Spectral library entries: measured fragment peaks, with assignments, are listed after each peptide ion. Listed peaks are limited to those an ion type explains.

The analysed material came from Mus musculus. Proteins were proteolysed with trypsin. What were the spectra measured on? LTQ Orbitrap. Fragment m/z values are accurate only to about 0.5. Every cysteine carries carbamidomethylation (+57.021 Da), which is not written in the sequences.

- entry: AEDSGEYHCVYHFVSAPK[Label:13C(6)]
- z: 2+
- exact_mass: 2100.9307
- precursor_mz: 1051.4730
Ion m/z | Relative intensity | assignment
408.4 | 6 | y4
654.4 | 16 | y6
676.0 | 10 | y11²⁺
724.8 | 11 | b12²⁺
734.4 | 8 | b7-H2O
752.4 | 5 | b7
757.5 | 26 | y12²⁺
791.5 | 23 | y7
792.6 | 5 | y7+i
798.6 | 18 | b13²⁺
848.1 | 46 | b14²⁺
884.9 | 18 | y15-H2O²⁺
889.4 | 28 | b8
890.3 | 10 | b8+i
893.9 | 100 | y15²⁺
926.9 | 33 | b16²⁺
936.6 | 12 | y8-H2O
942.4 | 9 | y16-H2O²⁺
951.7 | 46 | y16²⁺
954.6 | 25 | y8
955.7 | 11 | y8+i
1042.5 | 11 | prec-H2O²⁺
1130.5 | 5 | b10-H2O
1148.5 | 35 | b10
1149.6 | 8 | b10+i
1196.7 | 5 | y10-NH3
1213.6 | 63 | y10
1214.6 | 11 | y10+i
1311.6 | 35 | b11
1312.6 | 8 | b11+i
1350.7 | 61 | y11
1351.7 | 14 | y11+i
1448.6 | 25 | b12
1449.8 | 24 | b12+i
1513.7 | 19 | y12
1514.6 | 8 | y12+i
1694.8 | 38 | b14
1695.7 | 17 | b14+i
1834.9 | 19 | b16-H2O
1835.8 | 11 | b16-H2O+i
1853.0 | 41 | b16
1853.9 | 19 | b16+i
Match confidence: high, 99%

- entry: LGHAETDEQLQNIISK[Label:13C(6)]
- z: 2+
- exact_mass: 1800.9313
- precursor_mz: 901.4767
Ion m/z | Relative intensity | assignment
290.1 | 15 | b3-H2O
308.2 | 8 | b3
353.4 | 24 | y3
379.3 | 13 | b4
466.3 | 19 | y4
508.3 | 11 | b5
580.4 | 23 | y5
706.4 | 13 | b7-H2O
708.4 | 33 | y6
724.3 | 19 | b7
782.0 | 19 | b14²⁺
807.6 | 46 | y14-H2O²⁺
816.4 | 100 | y14²⁺
821.6 | 20 | y7
835.2 | 8 | b8-H2O
853.3 | 22 | b8
892.5 | 56 | prec-H2O²⁺
949.6 | 13 | y8
981.5 | 18 | b9
982.5 | 12 | b9+i
1078.7 | 51 | y9
1079.7 | 28 | y9+i
1094.4 | 36 | b10
1095.6 | 19 | b10+i
1193.4 | 27 | y10
1194.6 | 13 | y10+i
1222.4 | 34 | b11
1223.5 | 31 | b11+i
1294.7 | 55 | y11
1295.6 | 23 | y11+i
1336.6 | 16 | b12
1423.7 | 35 | y12
1424.6 | 21 | y12+i
1432.6 | 8 | b13-NH3
1449.7 | 27 | b13
1494.7 | 40 | y13
1495.7 | 33 | y13+i
1562.8 | 43 | b14
1563.7 | 26 | b14+i
Match confidence: high, 99%